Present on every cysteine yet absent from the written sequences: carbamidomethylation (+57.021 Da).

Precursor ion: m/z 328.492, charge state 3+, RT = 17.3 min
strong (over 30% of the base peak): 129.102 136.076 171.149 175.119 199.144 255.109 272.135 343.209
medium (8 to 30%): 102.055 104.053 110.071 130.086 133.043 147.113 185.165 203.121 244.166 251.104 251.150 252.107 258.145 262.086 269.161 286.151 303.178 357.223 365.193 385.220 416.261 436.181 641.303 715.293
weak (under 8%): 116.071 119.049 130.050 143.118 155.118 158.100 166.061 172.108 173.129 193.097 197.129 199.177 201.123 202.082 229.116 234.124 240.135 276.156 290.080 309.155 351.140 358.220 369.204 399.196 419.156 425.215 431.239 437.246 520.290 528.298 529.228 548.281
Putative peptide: DRLYCEK (prob. 0.95)
Backbone bonds with an ion: 5 of 6 | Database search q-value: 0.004 | Taxon: Homo sapiens | Neutral mass: 982.454 Da | Order taken from the database: D1-R2
Peak annotations:
y1 +K: 147.113
y2 +E: 276.156
y3 +C: 436.181
b2 +DR: 272.135
b3 +L: 385.220
b4 +Y: 548.281
y1-H2O: 129.102
y1-NH3: 130.086
y2-H2O: 258.145
y3-NH3: 419.156
b2-NH3: 255.109
a3: 357.223
a4: 520.290
E immonium: 102.055
C(cam) immonium: 133.043
Y immonium: 136.076

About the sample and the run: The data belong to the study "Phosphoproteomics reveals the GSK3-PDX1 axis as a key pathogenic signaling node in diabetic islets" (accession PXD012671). Species in the dataset: Homo sapiens and Mus musculus. The sample: material: pancreatic islets. Digestion was done with trypsin. Instrument: Q Exactive (fragmentation by HCD).